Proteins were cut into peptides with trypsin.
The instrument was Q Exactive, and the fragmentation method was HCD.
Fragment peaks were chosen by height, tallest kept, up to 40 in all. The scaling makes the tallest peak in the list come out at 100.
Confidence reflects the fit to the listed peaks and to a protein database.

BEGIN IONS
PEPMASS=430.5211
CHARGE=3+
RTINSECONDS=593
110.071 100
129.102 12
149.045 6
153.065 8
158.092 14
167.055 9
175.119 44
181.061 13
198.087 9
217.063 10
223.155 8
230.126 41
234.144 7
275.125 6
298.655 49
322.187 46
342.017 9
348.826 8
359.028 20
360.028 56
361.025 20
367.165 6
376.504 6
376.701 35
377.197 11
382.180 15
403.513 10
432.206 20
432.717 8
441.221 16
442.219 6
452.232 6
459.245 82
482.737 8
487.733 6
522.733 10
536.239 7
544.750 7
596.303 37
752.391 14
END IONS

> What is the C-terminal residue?
That is arginine (R).

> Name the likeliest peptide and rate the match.
M(ox)NM(ox)EGVHHFR
How sure: 99%
Alternatives: none found

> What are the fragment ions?
- 110.071: Imm-H
- 158.092: y1-NH3
- 175.119: y1
- 198.087: b2-CH4SO
- 230.126: y3²⁺
- 275.125: internal HH
- 298.655: y4²⁺
- 322.187: y2
- 376.701: y6²⁺
- 441.221: y7²⁺
- 442.219: y3-NH3
- 459.245: y3
- 596.303: y4
- 752.391: y6

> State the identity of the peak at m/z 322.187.
m/z: 322.187 | Ion: y2 | Description: the last 2 residues (FR), charge 1+